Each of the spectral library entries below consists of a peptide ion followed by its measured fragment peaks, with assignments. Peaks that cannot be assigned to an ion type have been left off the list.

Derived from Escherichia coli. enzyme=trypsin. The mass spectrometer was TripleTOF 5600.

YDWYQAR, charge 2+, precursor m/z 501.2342
159.091;92 [immonium W]
246.152;72 [y2]
251.108;103 [a2]
279.092;185 [b2]
353.672;113 [y5-NH3++]
374.221;92 [y3]
465.170;62 [b3]
492.227;86 [parent-H2O++]
537.272;208 [y4]
723.360;999 [y5]
838.385;278 [y6]
Confidence in the match: 98%

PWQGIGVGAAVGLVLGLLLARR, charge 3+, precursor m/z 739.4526
159.089;64 [immonium W]
175.117;57 [y1]
256.142;377 [a2]
284.137;464 [b2]
315.145;65 [internal WQ]
356.194;45 [internal QGIG]
372.165;32 [internal WQG]
412.197;228 [b3]
469.221;116 [b4]
554.310;75 [a5]
582.304;94 [b5]
733.777;41 [parent-NH3+++]
781.506;65 [y7-NH3]
798.535;43 [y7]
874.566;96 [y18++]
894.588;77 [y8-NH3]
903.079;657 [y19++]
958.597;194 [y20-NH3++]
967.109;544 [y20++]
1060.152;78 [y21++]
1163.773;83 [y11-NH3]
1180.789;53 [y11]
1279.859;50 [y12]
1333.878;44 [y13-NH3]
1350.901;50 [y13]
1421.939;42 [y14]
1478.957;451 [y15]
1578.027;166 [y16]
1635.042;999 [y17]
Confidence in the match: 99%

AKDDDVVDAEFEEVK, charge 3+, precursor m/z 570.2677
316.113;189 [internal DAE]
346.090;189 [internal DDD]
430.200;331 [b4]
486.249;202 [y4-H2O]
504.272;343 [y4]
545.215;283 [b5]
644.284;999 [b6]
651.336;816 [y5]
743.354;331 [b7]
780.375;615 [y6]
851.409;331 [y7]
858.374;283 [b8]
929.430;142 [b9]
949.424;95 [y8-NH3]
1463.645;95 [b13]
Confidence in the match: 99%